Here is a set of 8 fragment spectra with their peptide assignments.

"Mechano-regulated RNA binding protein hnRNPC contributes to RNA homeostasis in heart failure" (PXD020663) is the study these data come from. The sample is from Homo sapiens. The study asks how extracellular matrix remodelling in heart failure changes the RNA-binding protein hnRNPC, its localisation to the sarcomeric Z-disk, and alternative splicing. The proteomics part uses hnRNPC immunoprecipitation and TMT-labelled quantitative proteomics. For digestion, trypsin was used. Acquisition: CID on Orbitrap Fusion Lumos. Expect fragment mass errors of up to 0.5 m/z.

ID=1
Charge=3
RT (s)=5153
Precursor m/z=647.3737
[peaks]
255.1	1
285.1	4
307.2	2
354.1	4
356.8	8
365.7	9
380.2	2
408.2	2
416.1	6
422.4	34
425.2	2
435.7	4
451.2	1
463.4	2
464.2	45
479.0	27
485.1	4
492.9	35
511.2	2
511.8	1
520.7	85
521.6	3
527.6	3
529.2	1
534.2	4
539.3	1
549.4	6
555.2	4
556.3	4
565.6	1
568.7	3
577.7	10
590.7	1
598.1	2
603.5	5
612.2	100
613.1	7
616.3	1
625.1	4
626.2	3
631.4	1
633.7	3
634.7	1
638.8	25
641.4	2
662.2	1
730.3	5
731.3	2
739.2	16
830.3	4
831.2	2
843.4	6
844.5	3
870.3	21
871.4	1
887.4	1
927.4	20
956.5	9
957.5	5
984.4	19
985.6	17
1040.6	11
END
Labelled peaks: y7 at 830.3, y9 at 984.4, y9²⁺ at 492.9, y10²⁺ at 549.4, b4 at 730.3, b4²⁺ at 365.7, b5 at 843.4, b5²⁺ at 422.4, b6 at 956.5, b6²⁺ at 479.0, y8-NH3 at 870.3, b4 M+1 at 731.3, y7 M+1 at 831.2, b5 M+1 at 844.5, y8-NH3 M+1 at 871.4, b6 M+1 at 957.5
Peptide candidates: {"[TMTpro]-PQTVILPGPAPWGFR": "very high, 99%"}
Modifications: a TMTpro tag on the N-terminus
Elemental formula: C87[13C]7H143N21[15N]2O21
Backbone bonds with an ion: 4 of 14
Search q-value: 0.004

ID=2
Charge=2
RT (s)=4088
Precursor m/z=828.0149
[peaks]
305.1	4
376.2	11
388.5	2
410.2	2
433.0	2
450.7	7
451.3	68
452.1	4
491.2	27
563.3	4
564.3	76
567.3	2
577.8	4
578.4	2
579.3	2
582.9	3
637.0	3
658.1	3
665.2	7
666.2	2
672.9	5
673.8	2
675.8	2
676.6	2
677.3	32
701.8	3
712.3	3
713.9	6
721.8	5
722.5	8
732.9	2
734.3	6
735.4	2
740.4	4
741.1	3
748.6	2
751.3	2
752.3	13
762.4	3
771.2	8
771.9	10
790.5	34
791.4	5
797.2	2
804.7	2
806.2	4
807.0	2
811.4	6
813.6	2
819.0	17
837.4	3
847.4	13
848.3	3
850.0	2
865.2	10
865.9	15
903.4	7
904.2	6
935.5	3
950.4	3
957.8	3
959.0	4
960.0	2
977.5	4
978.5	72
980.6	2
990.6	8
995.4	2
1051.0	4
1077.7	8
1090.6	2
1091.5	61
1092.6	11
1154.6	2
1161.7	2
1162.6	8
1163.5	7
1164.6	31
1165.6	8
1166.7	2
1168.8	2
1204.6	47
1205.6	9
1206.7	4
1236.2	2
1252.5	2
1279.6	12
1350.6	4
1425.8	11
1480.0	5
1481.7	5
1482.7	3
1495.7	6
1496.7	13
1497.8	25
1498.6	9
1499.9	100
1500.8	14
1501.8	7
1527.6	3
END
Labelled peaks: y1 at 451.3, y2 at 564.3, y3 at 677.3, y4 at 790.5, y6 at 990.6, y7 at 1077.7, y8 at 1164.6, y8²⁺ at 582.9, y9 at 1279.6, b1 at 376.2, b2 at 491.2, b3 at 578.4, b5 at 752.3, b7 at 978.5, b8 at 1091.5, b9 at 1204.6, b5-H2O at 734.3, b6-H2O at 847.4, a6 at 837.4, precursor-H2O²⁺ at 819.0, y1 M+1 at 452.1, b5-H2O M+1 at 735.4, y4 M+1 at 791.4, b6-H2O M+1 at 848.3, b8 M+1 at 1092.6, y8 M+1 at 1165.6, b9 M+1 at 1205.6
Peptide candidates: {"[TMTpro]-ADSSSILIIK[TMTpro]": "very high, 99%"}
Modifications: a TMTpro tag on the N-terminus and a TMTpro tag on K10
Elemental formula: C62[13C]14H133N13[15N]4O22
Backbone bonds with an ion: 9 of 9
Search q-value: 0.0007

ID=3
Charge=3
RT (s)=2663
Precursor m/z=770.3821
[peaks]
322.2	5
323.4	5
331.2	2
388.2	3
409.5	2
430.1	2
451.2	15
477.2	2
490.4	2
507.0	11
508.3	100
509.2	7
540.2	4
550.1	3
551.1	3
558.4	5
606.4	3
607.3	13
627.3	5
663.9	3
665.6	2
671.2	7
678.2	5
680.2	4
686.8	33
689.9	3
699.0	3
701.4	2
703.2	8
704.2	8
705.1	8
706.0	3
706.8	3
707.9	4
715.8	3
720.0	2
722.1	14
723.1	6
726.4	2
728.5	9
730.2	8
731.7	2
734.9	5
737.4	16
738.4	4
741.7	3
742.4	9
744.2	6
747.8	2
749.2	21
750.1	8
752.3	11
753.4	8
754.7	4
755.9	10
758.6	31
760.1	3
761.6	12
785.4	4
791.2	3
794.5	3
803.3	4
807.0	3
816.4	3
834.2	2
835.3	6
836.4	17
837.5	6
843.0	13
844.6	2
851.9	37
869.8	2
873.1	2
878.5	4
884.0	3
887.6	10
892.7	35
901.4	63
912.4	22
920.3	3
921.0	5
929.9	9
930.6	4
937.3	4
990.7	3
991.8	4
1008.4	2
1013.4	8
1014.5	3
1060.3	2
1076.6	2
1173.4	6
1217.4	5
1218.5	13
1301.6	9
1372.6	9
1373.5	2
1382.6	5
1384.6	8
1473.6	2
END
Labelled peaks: y1 at 451.2, y2 at 508.3, y3 at 607.3, y4 at 722.1, y5 at 836.4, y7 at 1008.4, b2 at 477.2, b5 at 749.2, b6 at 912.4, b7 at 1013.4, b8 at 1173.4, b9 at 1301.6, b10 at 1372.6, b10²⁺ at 686.8, b11 at 1473.6, b11²⁺ at 737.4, b13²⁺ at 851.9, b14²⁺ at 901.4, b15²⁺ at 929.9, b11-H2O²⁺ at 728.5, b13-H2O²⁺ at 843.0, b14-H2O²⁺ at 892.7, y2 M+1 at 509.2, y4 M+1 at 723.1, b5 M+1 at 750.1, y5 M+1 at 837.5, b7 M+1 at 1014.5, b10 M+1 at 1373.5
Peptide candidates: {"[TMTpro]-GDSGQYTC[Carbamidomethyl]QATNDVGK[TMTpro]": "very high, 99%"}
Modifications: a TMTpro tag on the N-terminus, carbamidomethylation on C8 and a TMTpro tag on K16
Elemental formula: C83[13C]14H155N23[15N]4O35S
Backbone bonds with an ion: 12 of 15
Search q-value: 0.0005

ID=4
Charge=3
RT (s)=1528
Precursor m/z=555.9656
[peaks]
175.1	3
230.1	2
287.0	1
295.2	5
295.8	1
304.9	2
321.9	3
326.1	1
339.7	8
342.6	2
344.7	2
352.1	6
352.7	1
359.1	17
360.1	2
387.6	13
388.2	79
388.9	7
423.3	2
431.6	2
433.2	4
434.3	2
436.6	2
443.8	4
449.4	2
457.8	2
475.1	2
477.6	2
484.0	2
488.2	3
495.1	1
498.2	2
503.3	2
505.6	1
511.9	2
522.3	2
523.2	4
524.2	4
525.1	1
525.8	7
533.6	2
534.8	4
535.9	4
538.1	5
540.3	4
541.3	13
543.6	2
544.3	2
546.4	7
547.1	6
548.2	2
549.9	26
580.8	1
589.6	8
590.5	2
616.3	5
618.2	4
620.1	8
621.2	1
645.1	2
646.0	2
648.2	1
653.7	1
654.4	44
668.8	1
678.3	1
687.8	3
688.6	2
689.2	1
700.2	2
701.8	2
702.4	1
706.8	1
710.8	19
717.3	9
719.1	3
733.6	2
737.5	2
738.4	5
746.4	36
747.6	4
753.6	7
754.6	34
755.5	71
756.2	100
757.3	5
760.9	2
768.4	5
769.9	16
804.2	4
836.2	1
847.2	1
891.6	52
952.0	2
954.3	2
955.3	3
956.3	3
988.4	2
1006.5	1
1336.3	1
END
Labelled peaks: y1 at 175.1, y4 at 488.2, y5 at 616.3, y6 at 717.3, y8 at 891.6, b1 at 433.2, b2²⁺ at 295.2, b4²⁺ at 388.2, b7²⁺ at 525.8, b9²⁺ at 654.4, b10²⁺ at 710.8, b11²⁺ at 746.4, y3 or y6²⁺ at 359.1, precursor-H2O³⁺ at 549.9
Peptide candidates: {"[TMTpro]-QRADSSTQELAR": "very high, 99%"}
Modifications: a TMTpro tag on the N-terminus
Elemental formula: C61[13C]7H117N21[15N]2O25
Backbone bonds with an ion: 9 of 11
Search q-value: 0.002

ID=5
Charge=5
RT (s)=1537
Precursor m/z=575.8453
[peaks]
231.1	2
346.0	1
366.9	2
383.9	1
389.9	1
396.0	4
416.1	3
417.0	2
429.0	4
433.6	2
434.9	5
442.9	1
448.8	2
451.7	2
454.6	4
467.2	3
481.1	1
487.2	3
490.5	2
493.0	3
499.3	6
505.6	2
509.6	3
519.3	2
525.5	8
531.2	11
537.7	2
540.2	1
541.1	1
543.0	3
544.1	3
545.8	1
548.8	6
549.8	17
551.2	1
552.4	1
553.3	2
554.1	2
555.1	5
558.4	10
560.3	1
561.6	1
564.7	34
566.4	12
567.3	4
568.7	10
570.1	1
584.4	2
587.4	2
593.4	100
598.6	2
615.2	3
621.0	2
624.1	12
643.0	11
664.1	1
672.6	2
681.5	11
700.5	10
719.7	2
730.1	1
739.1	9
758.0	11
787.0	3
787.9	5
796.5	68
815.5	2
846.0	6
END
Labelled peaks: y7²⁺ at 434.9, y9²⁺ at 549.8, y10²⁺ at 593.4, y11²⁺ at 643.0, y12²⁺ at 700.5, y13²⁺ at 758.0, b7²⁺ at 566.4, b8²⁺ at 624.1, b9²⁺ at 681.5, b10²⁺ at 739.1, b11²⁺ at 796.5, b12²⁺ at 846.0
Peptide candidates: {"[TMTpro]-SHEEDDNDDDDVSTEYGHQAHR": "very high, 99%"}
Modifications: a TMTpro tag on the N-terminus
Elemental formula: C109[13C]7H168N34[15N]2O50
Backbone bonds with an ion: 8 of 21
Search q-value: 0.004

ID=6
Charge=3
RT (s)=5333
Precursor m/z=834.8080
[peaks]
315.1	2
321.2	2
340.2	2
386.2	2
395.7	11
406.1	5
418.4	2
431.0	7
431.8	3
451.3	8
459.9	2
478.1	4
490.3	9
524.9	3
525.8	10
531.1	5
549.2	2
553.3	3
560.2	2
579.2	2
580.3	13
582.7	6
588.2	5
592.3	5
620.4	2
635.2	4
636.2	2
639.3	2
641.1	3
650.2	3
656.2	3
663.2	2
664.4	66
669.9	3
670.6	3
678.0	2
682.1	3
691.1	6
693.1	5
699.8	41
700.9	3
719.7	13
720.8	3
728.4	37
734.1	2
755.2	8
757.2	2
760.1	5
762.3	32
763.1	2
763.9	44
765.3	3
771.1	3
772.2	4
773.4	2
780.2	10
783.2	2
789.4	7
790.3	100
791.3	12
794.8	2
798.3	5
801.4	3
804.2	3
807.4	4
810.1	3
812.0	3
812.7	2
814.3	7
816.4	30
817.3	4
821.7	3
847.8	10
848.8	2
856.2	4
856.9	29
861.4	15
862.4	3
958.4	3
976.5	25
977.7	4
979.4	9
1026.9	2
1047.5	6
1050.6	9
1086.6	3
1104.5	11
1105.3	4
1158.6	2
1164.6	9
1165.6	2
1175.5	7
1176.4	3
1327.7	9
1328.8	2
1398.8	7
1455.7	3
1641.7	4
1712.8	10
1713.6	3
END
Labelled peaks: y1 at 451.3, y2 at 580.3, y4 at 790.3, y4²⁺ at 395.7, y5 at 861.4, y6 at 976.5, y7 at 1047.5, y8 at 1104.5, y9 at 1175.5, y9²⁺ at 588.2, y10²⁺ at 669.9, y12²⁺ at 762.3, b6 at 979.4, b6²⁺ at 490.3, b7 at 1050.6, b7²⁺ at 525.8, b8 at 1164.6, b9 at 1327.7, b9²⁺ at 664.4, b10 at 1398.8, b10²⁺ at 699.8, b11 at 1455.7, b11²⁺ at 728.4, b12²⁺ at 763.9, b14 at 1712.8, b14²⁺ at 856.9, y8-H2O at 1086.6, b14-H2O²⁺ at 847.8, y4 M+1 at 791.3, y5 M+1 at 862.4, y8 M+1 at 1105.3, b8 M+1 at 1165.6, y9 M+1 at 1176.4, b9 M+1 at 1328.8
Peptide candidates: {"[TMTpro]-LLSTLFANYAGADAPIEK[TMTpro]": "very high, 99%"}
Modifications: a TMTpro tag on the N-terminus and a TMTpro tag on K18
Elemental formula: C103[13C]14H186N22[15N]4O33
Backbone bonds with an ion: 11 of 17
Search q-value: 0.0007

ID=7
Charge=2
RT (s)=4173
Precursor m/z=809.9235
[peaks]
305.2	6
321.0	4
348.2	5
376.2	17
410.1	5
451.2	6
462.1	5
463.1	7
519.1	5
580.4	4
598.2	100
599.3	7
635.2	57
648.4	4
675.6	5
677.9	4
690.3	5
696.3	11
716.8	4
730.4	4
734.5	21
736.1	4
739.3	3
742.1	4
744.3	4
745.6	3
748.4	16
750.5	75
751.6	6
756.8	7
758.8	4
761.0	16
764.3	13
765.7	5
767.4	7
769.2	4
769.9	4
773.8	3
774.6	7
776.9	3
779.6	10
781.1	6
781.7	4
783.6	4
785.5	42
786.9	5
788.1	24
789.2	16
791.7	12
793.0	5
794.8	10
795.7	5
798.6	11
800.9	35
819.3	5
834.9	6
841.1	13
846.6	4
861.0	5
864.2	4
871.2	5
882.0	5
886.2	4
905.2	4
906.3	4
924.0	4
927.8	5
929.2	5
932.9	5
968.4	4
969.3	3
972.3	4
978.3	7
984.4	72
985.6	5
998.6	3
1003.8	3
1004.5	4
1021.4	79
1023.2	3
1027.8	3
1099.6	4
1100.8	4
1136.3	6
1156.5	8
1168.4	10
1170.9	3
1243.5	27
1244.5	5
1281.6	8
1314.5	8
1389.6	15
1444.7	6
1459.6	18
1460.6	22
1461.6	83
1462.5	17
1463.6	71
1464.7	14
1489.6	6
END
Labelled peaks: y3 at 451.2, y4 at 598.2, y8 at 984.4, y10 at 1156.5, y11 at 1243.5, b1 at 376.2, b4 at 635.2, b5 at 748.4, b6 at 819.3, b8 at 1021.4, b9 at 1168.4, b10 at 1281.6, b11 at 1444.7, y5-NH3 at 696.3, b5-H2O at 730.4, a1 at 348.2, precursor-H2O²⁺ at 800.9, y4 M+1 at 599.3, y11 M+1 at 1244.5
Peptide candidates: {"[TMTpro]-ASGDIASDFLYR": "very high, 99%"}
Modifications: a TMTpro tag on the N-terminus
Elemental formula: C66[13C]7H112N16[15N]2O23
Backbone bonds with an ion: 9 of 11
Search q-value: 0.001

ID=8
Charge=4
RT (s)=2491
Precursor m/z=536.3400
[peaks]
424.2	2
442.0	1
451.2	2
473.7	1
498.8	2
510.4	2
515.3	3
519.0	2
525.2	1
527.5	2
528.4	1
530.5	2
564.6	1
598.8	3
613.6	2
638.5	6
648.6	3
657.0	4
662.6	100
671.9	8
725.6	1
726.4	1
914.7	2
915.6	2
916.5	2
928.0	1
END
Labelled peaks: y1 at 451.2, y5²⁺ at 598.8, y6²⁺ at 648.6, b4²⁺ at 424.2, b6-H2O²⁺ at 515.3
Peptide candidates: {"[TMTpro]-REQEVTVLK[TMTpro]K[TMTpro]": "high, 90%"}
Modifications: a TMTpro tag on the N-terminus, a TMTpro tag on K9 and a TMTpro tag on K10
Elemental formula: C77[13C]21H171N19[15N]6O26
Backbone bonds with an ion: 3 of 9
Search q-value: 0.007